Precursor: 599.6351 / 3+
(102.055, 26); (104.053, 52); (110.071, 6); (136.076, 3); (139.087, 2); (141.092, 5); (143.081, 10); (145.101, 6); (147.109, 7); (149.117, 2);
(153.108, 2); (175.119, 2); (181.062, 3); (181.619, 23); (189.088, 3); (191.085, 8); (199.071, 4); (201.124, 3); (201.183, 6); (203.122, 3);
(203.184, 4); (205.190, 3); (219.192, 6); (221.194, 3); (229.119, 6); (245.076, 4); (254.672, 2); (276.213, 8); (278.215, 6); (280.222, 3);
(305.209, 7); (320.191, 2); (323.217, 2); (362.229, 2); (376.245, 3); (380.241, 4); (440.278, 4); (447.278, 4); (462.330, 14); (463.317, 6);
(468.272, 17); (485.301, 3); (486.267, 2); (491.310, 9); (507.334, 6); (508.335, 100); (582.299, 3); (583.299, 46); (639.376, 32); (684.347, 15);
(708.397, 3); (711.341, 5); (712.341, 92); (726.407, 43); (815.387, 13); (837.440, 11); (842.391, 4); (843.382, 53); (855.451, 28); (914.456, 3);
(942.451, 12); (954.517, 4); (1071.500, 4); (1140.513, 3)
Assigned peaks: imm(E) 102.055; imm(M) 104.053; imm(Y) 136.076; int(VE-CO) 201.124; int(VE) 229.119; int(DE) 245.076; cleaved tag 305.209; y2^2 320.191; a1 440.278; b1 468.272; b2 583.299; y2 639.376; a3 684.347; y3-H2O 708.397; b3 712.341; y3 726.407; a4 815.387; y4-H2O 837.440; b4 843.382; y4 855.451; a5 914.456; b5 942.451; y5 954.517; b6 1071.500; b7-H2O 1140.513
Plausible peptides:
- (itraq8)-YDEMVESM(cam)K(itraq8), 90%
Formula: C63[13C]14H125N17[15N]2O25S2 | Error: -6.2 ppm | Explained intensity: 62% | Backbone bonds with an ion: 7 of 8 | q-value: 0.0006 | From protein: 14-3-3 domain-containing protein (A0A8C2RMG3) | Stretches of unproven order: M8-K9

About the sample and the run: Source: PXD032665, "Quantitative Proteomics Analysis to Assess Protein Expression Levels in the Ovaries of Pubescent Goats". The material is from Capra hircus. Experimental condition: strain: Anhui white goat; material: ovary; itraq mix: prepubertal and pubertal ovaries. The peptides result from digestion with trypsin. For these measurements the instrument was Q Exactive HF.